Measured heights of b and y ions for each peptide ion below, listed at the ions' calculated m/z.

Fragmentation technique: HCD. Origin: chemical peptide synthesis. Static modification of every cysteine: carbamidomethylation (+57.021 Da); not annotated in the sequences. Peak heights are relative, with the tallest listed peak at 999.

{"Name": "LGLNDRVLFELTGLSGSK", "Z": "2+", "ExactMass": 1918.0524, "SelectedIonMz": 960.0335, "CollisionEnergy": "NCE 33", "mass": [147.113, 171.113, 234.145, 284.197, 291.166, 378.198, 491.282, 513.267, 514.798, 548.304, 579.319, 635.861, 649.352, 669.368, 686.385, 703.904, 714.896, 761.417, 762.436, 768.436, 814.954, 818.439, 874.981, 881.520, 891.478, 903.491, 1028.589, 1038.547, 1151.631, 1157.631, 1250.699, 1270.715, 1371.763, 1406.800, 1428.785, 1541.869, 1628.901, 1685.922], "relInt": [269, 57, 307, 16, 539, 999, 179, 61, 19, 489, 228, 58, 417, 140, 44, 312, 84, 18, 234, 91, 18, 50, 45, 273, 161, 109, 263, 171, 150, 576, 61, 312, 167, 19, 281, 247, 99, 70], "ann": ["y1", "b2", "y2", "b3", "y3", "y4", "y5", "b5", "b9²⁺", "y6", "b10²⁺", "b11²⁺", "y7", "b6", "b12²⁺", "y13²⁺", "b13²⁺", "y14²⁺", "y8", "b7", "b15²⁺", "y15²⁺", "y16²⁺", "b8", "y9", "y17²⁺", "b9", "y10", "y11", "b10", "y12", "b11", "b12", "y13", "b13", "b14", "b15", "b16"]}

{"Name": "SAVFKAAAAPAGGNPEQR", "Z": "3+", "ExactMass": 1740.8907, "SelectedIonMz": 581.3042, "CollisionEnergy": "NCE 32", "mass": [159.076, 175.119, 258.145, 265.140, 303.178, 322.162, 338.195, 373.713, 405.213, 409.232, 432.220, 457.758, 463.228, 498.746, 529.273, 533.308, 604.345, 643.316, 675.382, 700.337, 742.884, 746.420, 757.359, 792.418, 817.457, 828.396, 925.449, 985.547, 996.486], "relInt": [124, 73, 105, 182, 187, 15, 11, 13, 44, 57, 38, 37, 764, 43, 597, 10, 94, 109, 133, 239, 18, 235, 999, 13, 675, 636, 387, 12, 13], "ann": ["b2", "y1", "b3", "y4²⁺", "y2", "y5²⁺", "b7²⁺", "b8²⁺", "b4", "b9²⁺", "y3", "b10²⁺", "y9²⁺", "y10²⁺", "y4", "b5", "b6", "y5", "b7", "y6", "y15²⁺", "b8", "y7", "y16²⁺", "b9", "y8", "y9", "b11", "y10"]}

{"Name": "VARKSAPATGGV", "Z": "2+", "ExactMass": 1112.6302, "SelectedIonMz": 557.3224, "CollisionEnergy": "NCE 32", "mass": [118.086, 171.113, 175.108, 232.129, 307.193, 327.214, 333.177, 355.719, 391.238, 404.214, 441.761, 455.309, 470.272, 472.270, 498.783, 501.267, 507.788, 542.341, 572.304, 613.378, 710.431, 781.468, 787.431, 882.516, 939.537, 943.532, 996.559, 1014.569], "relInt": [281, 51, 451, 259, 33, 105, 405, 113, 232, 46, 578, 80, 460, 11, 701, 546, 372, 129, 84, 999, 96, 905, 31, 290, 225, 37, 209, 76], "ann": ["y1", "b2", "y2", "y3", "b6²⁺", "b3", "y4", "b7²⁺", "b8²⁺", "y5", "b9²⁺", "b4", "b10²⁺", "y10²⁺", "b11²⁺", "y6", "y11²⁺", "b5", "y7", "b6", "b7", "b8", "y9", "b9", "b10", "y10", "b11", "y11"]}

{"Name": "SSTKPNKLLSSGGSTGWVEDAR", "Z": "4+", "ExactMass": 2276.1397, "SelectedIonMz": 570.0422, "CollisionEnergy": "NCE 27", "mass": [175.071, 175.119, 246.156, 295.151, 361.183, 388.190, 404.214, 485.290, 490.226, 554.953, 563.625, 589.294, 629.344, 672.859, 723.383, 743.405, 751.894, 775.373, 831.926, 832.395, 844.934, 969.573], "relInt": [20, 44, 374, 226, 229, 72, 13, 17, 999, 65, 79, 781, 57, 50, 79, 208, 516, 108, 52, 74, 257, 19], "ann": ["b2", "y1", "y2", "y5²⁺", "y3", "y6²⁺", "b4", "b9²⁺", "y4", "y16³⁺", "b17³⁺", "y5", "b13²⁺", "b14²⁺", "b15²⁺", "b7", "b16²⁺", "y6", "y16²⁺", "y7", "b17²⁺", "b9"]}